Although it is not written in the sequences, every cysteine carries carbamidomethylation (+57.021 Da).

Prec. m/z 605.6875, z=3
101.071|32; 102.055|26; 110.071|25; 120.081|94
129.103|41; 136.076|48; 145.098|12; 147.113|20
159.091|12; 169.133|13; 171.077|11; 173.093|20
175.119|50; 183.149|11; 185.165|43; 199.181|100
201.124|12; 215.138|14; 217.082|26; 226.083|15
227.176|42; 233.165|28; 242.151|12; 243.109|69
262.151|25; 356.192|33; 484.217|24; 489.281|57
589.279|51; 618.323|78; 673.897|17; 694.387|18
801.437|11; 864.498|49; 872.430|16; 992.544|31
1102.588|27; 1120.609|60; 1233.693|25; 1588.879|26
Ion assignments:
- 147.113: y1
- 694.387: y5
- 864.498: y7
- 992.544: y8
- 1120.609: y9
- 1233.693: y10
- 673.897: y11++
- 1588.879: y13
- 227.176: b2
- 129.103: y1-H2O
- 1102.588: y9-H2O
- 199.181: a2
- 356.192: int INQ
- 101.071: Imm-Q
- 102.055: Imm-E
- 136.076: Imm-Y
Best candidate: LINQIIQQGLEVYRK - almost certain, 99%
Elemental formula: C82H139N23O23
Precursor mass error: -0.4 ppm
Share of listed intensity explained: 45%
Backbone bonds with an ion: 8 of 14
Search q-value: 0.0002
From protein: Alanine--tRNA ligase (Tb06.3D8.610, Q583T3)
Residues: 661-675
Taxon: Trypanosoma brucei
Residues whose order the peaks leave open: N3-Q4, G9-L10, E11-R14

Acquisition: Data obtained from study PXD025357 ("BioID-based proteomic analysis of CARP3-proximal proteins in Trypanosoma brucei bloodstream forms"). Sample origin: Trypanosoma brucei. Sample details: material: cells; time: bloodstream form. The peptides result from digestion with trypsin. The data come from Q Exactive. Fragment m/z values are singly charged equivalents where a charge could be assigned, and as recorded otherwise.